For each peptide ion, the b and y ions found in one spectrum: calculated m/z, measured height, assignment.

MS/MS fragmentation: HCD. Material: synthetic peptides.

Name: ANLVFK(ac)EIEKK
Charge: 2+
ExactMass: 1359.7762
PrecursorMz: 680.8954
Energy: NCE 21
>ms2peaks
'147.11' '17' [y1+], '186.09' '38' [b2+], '275.21' '44' [y2+], '299.17' '68' [b3+], '398.24' '33' [b4+], '404.25' '10' [y3+], '482.28' '6' [y7++], '517.33' '10' [y4+],
'531.81' '26' [y8++], '545.31' '6' [b5+], '588.36' '54' [y9++], '645.38' '19' [y10++], '646.38' '12' [y5+], '715.41' '7' [b6+], '816.48' '25' [y6+], '844.46' '10' [b7+],
'957.54' '10' [b8+], '963.55' '100' [y7+], '1062.62' '43' [y8+], '1086.58' '24' [b9+], '1175.70' '11' [y9+], '1214.68' '8' [b10+]

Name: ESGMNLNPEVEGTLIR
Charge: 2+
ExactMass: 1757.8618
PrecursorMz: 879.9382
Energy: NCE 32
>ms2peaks
'175.12' '6' [y1+], '274.10' '7' [b3+], '288.20' '2' [y2+], '401.29' '2' [y3+], '502.33' '1' [y4+], '507.28' '3' [y9++], '519.19' '3' [b5+], '559.36' '13' [y5+],
'632.27' '4' [b6+], '688.40' '11' [y6+], '746.31' '2' [b7+], '787.47' '10' [y7+], '916.51' '5' [y8+], '1013.56' '100' [y9+], '1127.61' '33' [y10+], '1240.69' '10' [y11+],
'1354.73' '7' [y12+]

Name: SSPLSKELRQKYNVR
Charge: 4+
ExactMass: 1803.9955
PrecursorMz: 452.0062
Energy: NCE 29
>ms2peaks
'175.07' '18' [b2+], '175.12' '3' [y1+], '359.55' '14' [y8+++], '388.23' '3' [y3+], '445.26' '3' [y10+++], '474.27' '27' [y11+++], '482.28' '1' [y7++], '511.97' '26' [y12+++],
'538.82' '7' [y8++], '544.32' '100' [y13+++], '551.29' '2' [y4+], '573.33' '7' [y14+++], '603.34' '8' [y9++], '667.39' '4' [y10++], '710.90' '29' [y11++], '767.45' '10' [y12++]

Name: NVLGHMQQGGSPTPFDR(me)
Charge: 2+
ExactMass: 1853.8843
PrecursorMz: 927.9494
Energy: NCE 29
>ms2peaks
'189.13' '68' [y1+], '214.12' '37' [b2+], '327.20' '11' [b3+], '521.28' '69' [b5+], '548.28' '58' [y4+], '652.32' '52' [b6+], '736.34' '75' [y13++], '746.38' '71' [y6+],
'764.85' '63' [y14++], '780.38' '40' [b7+], '821.39' '100' [y15++], '833.42' '15' [y7+], '870.93' '11' [y16++], '890.44' '29' [y8+], '908.44' '38' [b8+], '947.46' '77' [y9+],
'1075.52' '52' [y10+], '1109.52' '33' [b11+], '1203.58' '94' [y11+], '1307.62' '13' [b13+], '1334.62' '84' [y12+], '1471.67' '11' [y13+], '1528.70' '45' [y14+], '1666.76' '26' [b16+]

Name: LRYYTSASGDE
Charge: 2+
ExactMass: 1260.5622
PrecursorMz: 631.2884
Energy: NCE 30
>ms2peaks
'148.06' '100' [y1+], '263.09' '70' [y2+], '270.19' '10' [b2+], '320.11' '20' [y3+], '407.14' '34' [y4+], '428.22' '3' [b7++], '433.26' '4' [b3+], '471.74' '6' [b8++],
'478.18' '6' [y5+], '500.25' '2' [b9++], '557.76' '4' [b10++], '565.21' '5' [y6+], '596.32' '25' [b4+], '666.26' '2' [y7+], '697.37' '29' [b5+], '784.40' '37' [b6+],
'855.44' '91' [b7+], '942.47' '56' [b8+], '999.49' '47' [b9+], '1114.52' '62' [b10+]

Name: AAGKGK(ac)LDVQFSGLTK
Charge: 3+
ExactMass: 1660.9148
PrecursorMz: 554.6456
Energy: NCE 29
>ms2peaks
'143.08' '25' [b2+], '147.11' '7' [y1+], '248.16' '17' [y2+], '278.17' '6' [b6++], '326.69' '3' [y6++], '328.20' '3' [b4+], '334.71' '4' [b7++], '361.24' '3' [y3+],
'385.22' '2' [b5+], '390.72' '5' [y7++], '392.22' '40' [b8++], '418.27' '14' [y4+], '440.25' '4' [y8++], '441.76' '9' [b9++], '505.30' '40' [y5+], '505.79' '6' [b10++],
'554.31' '9' [y10++], '555.32' '28' [b6+], '579.32' '2' [b11++], '652.37' '100' [y6+], '668.41' '19' [b7+], '731.92' '2' [y13++], '760.43' '39' [y14++], '780.43' '58' [y7+],
'783.44' '74' [b8+], '795.95' '16' [y15++], '879.49' '17' [y8+], '882.50' '17' [b9+], '994.52' '13' [y9+], '1010.56' '5' [b10+], '1107.60' '3' [y10+], '1334.73' '2' [y12+]

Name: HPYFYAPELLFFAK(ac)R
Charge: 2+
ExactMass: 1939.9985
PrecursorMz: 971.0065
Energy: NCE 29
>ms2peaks
'175.12' '10' [y1+], '235.12' '100' [b2+], '398.18' '3' [b3+], '416.26' '2' [y3+], '545.25' '5' [b4+], '563.33' '2' [y4+], '708.31' '4' [b5+], '710.40' '3' [y5+],
'779.35' '3' [b6+], '823.48' '5' [y6+], '936.57' '3' [y7+], '1162.66' '58' [y9+], '1233.70' '25' [y10+], '1396.76' '15' [y11+], '1543.83' '30' [y12+], '1706.89' '27' [y13+],
'1803.95' '2' [y14+]